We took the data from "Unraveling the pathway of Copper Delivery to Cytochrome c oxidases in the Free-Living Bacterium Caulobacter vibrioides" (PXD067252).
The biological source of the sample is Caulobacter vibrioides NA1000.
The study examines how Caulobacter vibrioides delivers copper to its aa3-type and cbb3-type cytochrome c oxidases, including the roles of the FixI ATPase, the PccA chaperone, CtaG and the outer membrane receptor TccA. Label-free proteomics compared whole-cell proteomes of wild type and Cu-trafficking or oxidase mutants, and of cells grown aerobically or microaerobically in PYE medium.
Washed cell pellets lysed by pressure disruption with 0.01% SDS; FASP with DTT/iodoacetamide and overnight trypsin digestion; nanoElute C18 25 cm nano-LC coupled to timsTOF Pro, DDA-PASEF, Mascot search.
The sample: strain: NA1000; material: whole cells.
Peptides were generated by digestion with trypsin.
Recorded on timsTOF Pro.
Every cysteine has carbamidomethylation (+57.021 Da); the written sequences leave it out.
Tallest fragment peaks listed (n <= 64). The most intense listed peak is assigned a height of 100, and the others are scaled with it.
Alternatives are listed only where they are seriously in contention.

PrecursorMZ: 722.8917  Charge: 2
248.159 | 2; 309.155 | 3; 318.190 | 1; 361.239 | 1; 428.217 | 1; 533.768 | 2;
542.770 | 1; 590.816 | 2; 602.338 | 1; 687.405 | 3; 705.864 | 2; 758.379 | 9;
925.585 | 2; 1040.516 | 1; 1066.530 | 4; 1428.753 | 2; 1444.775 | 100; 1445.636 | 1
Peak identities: 248.159 (y2), 361.239 (y3), 428.217 (b8 2+), 533.768 (b10-H2O 2+), 542.770 (b10 2+), 687.405 (y6), 758.379 (b7), 1066.530 (b10-H2O), 1444.775 (precursor)
Proposed sequence: SRGNTIEPQTITK
ID confidence: 0.90
Mods: none; Formula: C60H105N19O22; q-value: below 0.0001; Organism: Caulobacter vibrioides; Precursor neutral mass: 1443.769 Da